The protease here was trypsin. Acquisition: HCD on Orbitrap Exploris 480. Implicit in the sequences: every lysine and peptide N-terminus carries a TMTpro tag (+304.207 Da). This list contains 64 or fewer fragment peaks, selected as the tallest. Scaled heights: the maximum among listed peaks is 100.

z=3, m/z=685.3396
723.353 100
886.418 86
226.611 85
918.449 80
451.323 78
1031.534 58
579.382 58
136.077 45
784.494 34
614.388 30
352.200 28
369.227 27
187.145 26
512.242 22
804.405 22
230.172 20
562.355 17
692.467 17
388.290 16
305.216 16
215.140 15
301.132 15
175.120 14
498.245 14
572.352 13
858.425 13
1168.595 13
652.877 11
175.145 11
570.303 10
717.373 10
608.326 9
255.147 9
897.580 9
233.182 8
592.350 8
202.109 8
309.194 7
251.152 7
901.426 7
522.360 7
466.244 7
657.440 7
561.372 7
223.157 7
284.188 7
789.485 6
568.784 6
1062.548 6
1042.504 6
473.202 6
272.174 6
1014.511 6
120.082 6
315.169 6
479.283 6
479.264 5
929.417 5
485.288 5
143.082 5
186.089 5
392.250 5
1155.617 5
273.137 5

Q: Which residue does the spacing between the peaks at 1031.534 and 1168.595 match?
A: The spacing of 137.061 matches histidine (H), whose residue mass is 137.059.

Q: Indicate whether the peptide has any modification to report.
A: No reportable modification.

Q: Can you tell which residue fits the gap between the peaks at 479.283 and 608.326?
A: The gap comes to 129.043. The residue that fits is glutamate (E), residue mass 129.043.

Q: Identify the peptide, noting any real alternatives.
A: SSEDYHLNSFSNPPR
ID confidence: near certain, 99%

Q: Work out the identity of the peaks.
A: y1 175.12, y2 272.17, y3 369.23, y5 570.30, y6 717.37, y7 804.41, y8 918.45, y9 1031.53, y10 1168.60, b1 392.25, b2 479.28, b3 608.33, b4 723.35, b5 886.42, b6++ 512.24, b7++ 568.78, y2-NH3 255.15, y3-NH3 352.20, y4-NH3 466.24, y8-NH3 901.43, y9-NH3 1014.51, a5 858.43, HL-CO internal 223.16, HL internal 251.15, YH-CO internal 273.14, YH internal 301.13, LNS internal 315.17, F immonium 120.08, Y immonium 136.08, tag ion 305.22

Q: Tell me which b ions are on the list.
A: b1, b2, b3, b4, b5, b6 and b7.